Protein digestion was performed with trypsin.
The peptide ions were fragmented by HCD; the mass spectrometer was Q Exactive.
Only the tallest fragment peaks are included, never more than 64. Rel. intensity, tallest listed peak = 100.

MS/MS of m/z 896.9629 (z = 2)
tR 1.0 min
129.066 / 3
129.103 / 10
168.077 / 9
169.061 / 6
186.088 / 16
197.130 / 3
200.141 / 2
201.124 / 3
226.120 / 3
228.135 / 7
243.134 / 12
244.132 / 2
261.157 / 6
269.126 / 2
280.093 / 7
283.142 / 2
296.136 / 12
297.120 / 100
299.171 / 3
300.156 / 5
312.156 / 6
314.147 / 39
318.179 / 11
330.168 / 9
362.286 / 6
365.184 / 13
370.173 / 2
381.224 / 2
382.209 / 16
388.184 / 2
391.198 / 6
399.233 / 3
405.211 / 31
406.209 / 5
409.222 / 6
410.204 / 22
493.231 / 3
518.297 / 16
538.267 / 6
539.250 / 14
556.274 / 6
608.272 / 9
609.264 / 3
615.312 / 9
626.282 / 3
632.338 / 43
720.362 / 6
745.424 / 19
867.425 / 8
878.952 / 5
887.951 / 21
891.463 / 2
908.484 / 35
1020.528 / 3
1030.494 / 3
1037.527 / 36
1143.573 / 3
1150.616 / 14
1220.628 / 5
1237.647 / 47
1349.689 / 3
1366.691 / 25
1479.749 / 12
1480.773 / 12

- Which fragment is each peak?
  261.157	y2
318.179	y3
405.211	y4
518.297	y5
632.338	y6
745.424	y7
908.484	y8
1037.527	y9
1150.616	y10
1237.647	y11
1366.691	y12
186.088	b2
314.147	b3
556.274	b5
129.103	y1-H2O
244.132	y2-NH3
388.184	y4-NH3
615.312	y6-NH3
891.463	y8-NH3
1220.628	y11-NH3
168.077	b2-H2O
169.061	b2-NH3
296.136	b3-H2O
297.120	b3-NH3
409.222	b4-H2O
410.204	b4-NH3
538.267	b5-H2O
539.250	b5-NH3
626.282	b6-NH3
867.425	b8-H2O
1030.494	b9-H2O
1143.573	b10-H2O
887.951	precursor-H2O++
200.141	int(IN-CO)
201.124	int(SL)
228.135	int(IN)
243.134	int(LE)
299.171	int(GQL)
312.156	int(LES-H2O)
330.168	int(LES)
391.198	int(YIN)
493.231	int(SLEY)

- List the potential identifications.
  1. QGQLESLEYINLSGNK (99%)

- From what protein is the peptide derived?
  Leucine-rich repeat-containing protein (DDB_G0293920, Q54B43), residues 387 to 402.

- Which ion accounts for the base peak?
  The ion observed at m/z 297.120 is b3-NH3. It represents the first 3 residues (QGQ), charge 1+ after loss of ammonia.